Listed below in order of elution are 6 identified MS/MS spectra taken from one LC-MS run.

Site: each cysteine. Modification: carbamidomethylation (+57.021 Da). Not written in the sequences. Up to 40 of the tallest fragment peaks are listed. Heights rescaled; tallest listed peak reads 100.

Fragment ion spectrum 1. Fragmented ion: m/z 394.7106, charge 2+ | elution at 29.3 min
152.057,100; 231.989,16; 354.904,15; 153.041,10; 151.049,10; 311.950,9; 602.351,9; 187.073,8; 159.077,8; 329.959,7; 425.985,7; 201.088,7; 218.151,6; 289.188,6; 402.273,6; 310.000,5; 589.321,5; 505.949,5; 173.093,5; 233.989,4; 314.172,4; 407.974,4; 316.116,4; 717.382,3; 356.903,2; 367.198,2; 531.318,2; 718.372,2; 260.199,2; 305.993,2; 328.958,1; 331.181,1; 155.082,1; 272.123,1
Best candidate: ADAEIAAK (confidence 0.99)
Formula: C33H57N9O13 | Theoretical neutral mass: 787.4076 Da | Bonds covered: 6 of 7 | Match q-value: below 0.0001 | Source protein: ATP synthase subunit b (atpF, Q5LNH1) | Precursor neutral mass: 787.407 Da
Fragment ions: y6 at 602.35; b2 at 187.07; a2 at 159.08; y2 at 218.15; y3 at 289.19; y4 at 402.27; y7 at 717.38; y5 at 531.32

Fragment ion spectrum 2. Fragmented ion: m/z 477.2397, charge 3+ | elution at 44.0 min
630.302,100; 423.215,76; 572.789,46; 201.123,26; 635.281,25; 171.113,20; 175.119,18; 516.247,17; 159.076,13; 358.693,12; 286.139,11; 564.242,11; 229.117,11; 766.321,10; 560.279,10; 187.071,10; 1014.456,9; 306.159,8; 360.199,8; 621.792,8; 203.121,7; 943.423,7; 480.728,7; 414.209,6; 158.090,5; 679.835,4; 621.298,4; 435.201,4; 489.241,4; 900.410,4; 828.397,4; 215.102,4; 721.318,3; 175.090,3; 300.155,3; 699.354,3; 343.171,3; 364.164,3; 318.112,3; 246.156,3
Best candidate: AVDLADERAENAR (confidence 0.99)
Formula: C57H96N20O23 | Theoretical neutral mass: 1428.6957 Da | Bonds covered: 12 of 12 | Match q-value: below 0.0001 | Source protein: Oxidoreductase, FAD-binding protein (SPO3552, Q5LML1) | Precursor neutral mass: 1428.697 Da
Fragment ions: y11^2 at 630.30; y7^2 at 423.22; y10^2 at 572.79; int. DL-CO at 201.12; b2 at 171.11; y1 at 175.12; y9^2 at 516.25; int. AD-CO at 159.08; y6^2 at 358.69; b3 at 286.14; int. DL at 229.12; y5 at 560.28; int. AD at 187.07; y9-NH3 at 1014.46; y3 at 360.20; y11-NH3^2 at 621.79; y8-NH3 at 943.42; y8^2 at 480.73; y7-H2O^2 at 414.21; y1-NH3 at 158.09; y12^2 at 679.84; y11-H2O^2 at 621.30; y4 at 489.24; y7-NH3 at 828.40; int. VD at 215.10; int. DLA at 300.16; y6-NH3 at 699.35; y3-NH3 at 343.17; y2 at 246.16

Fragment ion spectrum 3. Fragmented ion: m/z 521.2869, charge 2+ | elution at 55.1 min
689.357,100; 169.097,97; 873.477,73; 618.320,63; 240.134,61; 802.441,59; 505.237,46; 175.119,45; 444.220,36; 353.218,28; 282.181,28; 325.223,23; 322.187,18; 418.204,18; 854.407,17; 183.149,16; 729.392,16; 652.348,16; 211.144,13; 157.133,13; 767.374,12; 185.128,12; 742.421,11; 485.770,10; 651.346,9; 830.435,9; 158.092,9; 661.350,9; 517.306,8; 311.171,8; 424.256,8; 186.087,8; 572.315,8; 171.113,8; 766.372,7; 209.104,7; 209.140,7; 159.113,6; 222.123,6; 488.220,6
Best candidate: APALALSGGER (confidence 0.99)
Formula: C44H76N14O15 | Theoretical neutral mass: 1040.5615 Da | Bonds covered: 8 of 10 | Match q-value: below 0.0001 | Source protein: Lipopolysaccharide export system ATP-binding protein LptB (SPO0079, Q5LWN2) | Precursor neutral mass: 1040.559 Da
Fragment ions: y7 at 689.36; b2 at 169.10; y9 at 873.48; y6 at 618.32; b3 at 240.13; y8 at 802.44; y5 at 505.24; y1 at 175.12; b4 at 353.22; int. PAL at 282.18; a4 at 325.22; y4 at 418.20; int. AL-CO at 157.13; int. AL at 185.13; y10^2 at 485.77; y1-NH3 at 158.09; b5 at 424.26; b3-H2O at 222.12

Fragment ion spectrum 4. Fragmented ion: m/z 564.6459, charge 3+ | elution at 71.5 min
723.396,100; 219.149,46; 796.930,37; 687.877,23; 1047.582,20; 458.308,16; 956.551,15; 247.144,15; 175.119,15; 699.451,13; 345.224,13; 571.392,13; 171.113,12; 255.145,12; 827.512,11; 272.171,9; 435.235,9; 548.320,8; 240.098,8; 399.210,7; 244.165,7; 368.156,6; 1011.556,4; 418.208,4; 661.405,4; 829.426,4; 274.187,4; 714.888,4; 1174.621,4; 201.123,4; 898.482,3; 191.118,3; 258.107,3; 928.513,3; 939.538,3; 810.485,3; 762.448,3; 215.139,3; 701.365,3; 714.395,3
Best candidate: VFAGNRPSTTLIYPR (confidence 0.99)
Formula: C77H122N22O21 | Theoretical neutral mass: 1690.9155 Da | Bonds covered: 11 of 14 | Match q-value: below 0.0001 | Source protein: Glucose-6-phosphate isomerase (pgi, Q5LRS9) | Precursor neutral mass: 1690.916 Da
Fragment ions: y13^2 at 723.40; a2 at 219.15; y14^2 at 796.93; y12^2 at 687.88; y9 at 1047.58; b2 at 247.14; y1 at 175.12; y2-NH3 at 255.15; y2 at 272.17; y3 at 435.24; y4 at 548.32; int. AGNR at 399.21; y3-NH3 at 418.21; y5 at 661.41; b8 at 829.43; y13-NH3^2 at 714.89; y6 at 762.45; int. TL at 215.14; y13-H2O^2 at 714.40
Probably mixed in: AVEQQILAVR [z=2] - b2 at 171.11; y2 at 274.19; y3 at 345.22; y4 at 458.31; y5 at 571.39; y6 at 699.45; y7 at 827.51; y8 at 956.55

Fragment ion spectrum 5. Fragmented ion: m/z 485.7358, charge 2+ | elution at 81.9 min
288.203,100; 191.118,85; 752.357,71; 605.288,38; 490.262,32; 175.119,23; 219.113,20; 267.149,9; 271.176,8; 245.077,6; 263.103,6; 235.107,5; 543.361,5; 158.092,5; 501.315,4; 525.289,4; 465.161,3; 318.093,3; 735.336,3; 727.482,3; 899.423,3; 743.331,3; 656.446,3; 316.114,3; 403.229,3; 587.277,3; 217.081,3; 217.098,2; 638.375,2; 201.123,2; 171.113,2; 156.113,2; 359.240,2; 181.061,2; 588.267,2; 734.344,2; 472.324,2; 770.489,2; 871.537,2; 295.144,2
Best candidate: AFFDSDLR (confidence 0.99)
Formula: C44H63N11O14 | Theoretical neutral mass: 969.4556 Da | Bonds covered: 7 of 7 | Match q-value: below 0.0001 | Source protein: Phenylalanine--tRNA ligase alpha subunit (pheS, Q5LMG9) | Precursor neutral mass: 969.457 Da
Fragment ions: y2 at 288.20; a2 at 191.12; y6 at 752.36; y5 at 605.29; y4 at 490.26; y1 at 175.12; b2 at 219.11; int. FF-CO at 267.15; y2-NH3 at 271.18; int. FD at 263.10; int. FD-CO at 235.11; y1-NH3 at 158.09; int. FDSD at 465.16; int. DSD at 318.09; y6-NH3 at 735.34; y7 at 899.42; y3 at 403.23; y5-H2O at 587.28; y5-NH3 at 588.27; y6-H2O at 734.34; int. FF at 295.14

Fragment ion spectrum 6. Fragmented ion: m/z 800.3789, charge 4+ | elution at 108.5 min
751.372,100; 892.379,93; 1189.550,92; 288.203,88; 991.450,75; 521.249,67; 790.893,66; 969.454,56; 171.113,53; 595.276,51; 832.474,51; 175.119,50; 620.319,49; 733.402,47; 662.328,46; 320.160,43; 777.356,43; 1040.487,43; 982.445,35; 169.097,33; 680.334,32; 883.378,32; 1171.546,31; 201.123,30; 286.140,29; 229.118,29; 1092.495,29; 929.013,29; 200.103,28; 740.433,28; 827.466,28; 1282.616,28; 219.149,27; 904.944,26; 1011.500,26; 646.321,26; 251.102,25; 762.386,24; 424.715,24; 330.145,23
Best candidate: ALHATADAPYSYEDIGAAVELAGHEASAGGQR (confidence 0.90)
Formula: C137H208N40O49 | Theoretical neutral mass: 3197.5014 Da | Bonds covered: 12 of 31 | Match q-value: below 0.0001 | Source protein: Uncharacterized protein (SPO0628a, V5UYD9) | Precursor neutral mass: 3197.486 Da
Fragment ions: b8 at 751.37; y17^2 at 790.89; y10 at 969.45; y1 at 175.12; b7-H2O at 662.33; y11 at 1040.49; b7 at 680.33; int. DIG at 286.14; int. GAA at 200.10; y13 at 1282.62; y19^2 at 904.94; b10 at 1011.50; y7 at 646.32; y16^2 at 762.39; b9^2 at 424.72
Probably mixed in: VGYVDGEYVLNPTVDDMQDLR [z=3] - y2 at 288.20; b3 at 320.16; y6 at 777.36; b8 at 883.38; y7 at 892.38; b9 at 982.45; y8 at 991.45; y9 at 1092.50; y10 at 1189.55

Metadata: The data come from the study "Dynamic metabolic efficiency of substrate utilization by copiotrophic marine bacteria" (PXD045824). The study covers Alteromonas macleodii and Ruegeria pomeroyi DSS-3. Protein extracts, tryptic digest; trap and C18 Reprosil-Gold nanoLC column, 190 min formic acid/acetonitrile gradient; Orbitrap Fusion, orbitrap MS1 at 240000 resolution, data-dependent ion-trap MS/MS, label-free. Proteins were digested with trypsin. Measurements were performed with Orbitrap Fusion as the instrument.